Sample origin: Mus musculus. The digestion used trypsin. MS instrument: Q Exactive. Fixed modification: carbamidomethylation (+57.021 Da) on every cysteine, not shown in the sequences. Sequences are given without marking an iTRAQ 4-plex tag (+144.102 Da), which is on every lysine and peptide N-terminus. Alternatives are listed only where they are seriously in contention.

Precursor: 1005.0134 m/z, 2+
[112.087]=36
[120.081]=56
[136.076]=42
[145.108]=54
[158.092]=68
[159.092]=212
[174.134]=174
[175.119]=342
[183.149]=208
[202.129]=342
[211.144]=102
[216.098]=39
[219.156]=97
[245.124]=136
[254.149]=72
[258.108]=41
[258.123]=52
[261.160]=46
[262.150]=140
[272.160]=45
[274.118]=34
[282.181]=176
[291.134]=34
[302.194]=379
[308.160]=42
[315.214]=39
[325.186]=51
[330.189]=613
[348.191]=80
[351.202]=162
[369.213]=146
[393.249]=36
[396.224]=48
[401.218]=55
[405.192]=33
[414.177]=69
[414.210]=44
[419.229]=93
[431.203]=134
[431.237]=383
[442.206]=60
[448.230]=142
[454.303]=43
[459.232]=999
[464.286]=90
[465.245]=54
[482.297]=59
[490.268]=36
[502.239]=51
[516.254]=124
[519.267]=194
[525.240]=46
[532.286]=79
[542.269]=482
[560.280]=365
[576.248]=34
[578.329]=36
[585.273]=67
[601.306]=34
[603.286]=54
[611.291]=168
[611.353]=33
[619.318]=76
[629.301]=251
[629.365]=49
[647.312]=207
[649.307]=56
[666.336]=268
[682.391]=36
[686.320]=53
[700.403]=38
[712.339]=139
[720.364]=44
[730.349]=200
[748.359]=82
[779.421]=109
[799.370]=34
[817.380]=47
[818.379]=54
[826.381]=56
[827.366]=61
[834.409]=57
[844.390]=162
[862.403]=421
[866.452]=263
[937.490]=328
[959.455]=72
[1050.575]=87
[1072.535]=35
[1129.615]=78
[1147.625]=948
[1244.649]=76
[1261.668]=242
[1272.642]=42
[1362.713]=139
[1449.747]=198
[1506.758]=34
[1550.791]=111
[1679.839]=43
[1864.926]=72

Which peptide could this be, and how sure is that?
GQETSTNPIASIFAWSR
Match probability: 99%

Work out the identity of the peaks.
| m/z | ion |
|---|---|
| 112.087 | R-NH3 immonium |
| 120.081 | F immonium |
| 145.108 | cleaved tag |
| 158.092 | y_1-NH3 |
| 159.092 | W immonium |
| 174.134 | a_1 |
| 175.119 | y_1 |
| 183.149 | int PI-CO |
| 202.129 | b_1 |
| 211.144 | int PI |
| 216.098 | int TN |
| 245.124 | y_2-NH3 |
| 254.149 | int IAS-H2O |
| 258.108 | int QE |
| 258.123 | int AW |
| 261.160 | int IF |
| 262.150 | y_2 |
| 272.160 | int IAS |
| 274.118 | int WS |
| 282.181 | int PIA |
| 302.194 | a_2 |
| 325.186 | int NPI |
| 330.189 | b_2 |
| 348.191 | int SIF |
| 369.213 | int PIAS |
| 396.224 | int NPIA |
| 405.192 | int FAW |
| 419.229 | int ASIF |
| 431.203 | y_3-NH3 |
| 431.237 | a_3 |
| 442.206 | b_3-NH3 |
| 448.230 | y_3 |
| 459.232 | b_3 |
| 482.297 | int PIASI |
| 502.239 | y_4-NH3 |
| 519.267 | y_4 |
| 532.286 | a_4 |
| 542.269 | b_4-H2O |
| 560.280 | b_4 |
| 619.318 | a_5 |
| 629.301 | b_5-H2O |
| 629.365 | int PIASIF |
| 647.312 | b_5 |
| 649.307 | y_5-NH3 |
| 666.336 | y_5 |
| 720.364 | a_6 |
| 730.349 | b_6-H2O |
| 748.359 | b_6 |
| 779.421 | y_6 |
| 834.409 | a_7 |
| 844.390 | b_7-H2O |
| 862.403 | b_7 |
| 866.452 | y_7 |
| 937.490 | y_8 |
| 959.455 | b_8 |
| 1050.575 | y_9 |
| 1072.535 | b_9 |
| 1129.615 | y_10-H2O |
| 1147.625 | y_10 |
| 1244.649 | y_11-NH3 |
| 1261.668 | y_11 |
| 1362.713 | y_12 |
| 1449.747 | y_13 |
| 1550.791 | y_14 |
| 1679.839 | y_15 |

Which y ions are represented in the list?
y1, y2, y3, y4, y5, y6, y7, y8, y9, y10, y11, y12, y13, y14 and y15.

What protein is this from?
Isocitrate dehydrogenase [NADP] cytoplasmic (Idh1, O88844), residues 322 to 338.

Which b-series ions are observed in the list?
b1, b2, b3, b4, b5, b6, b7, b8 and b9.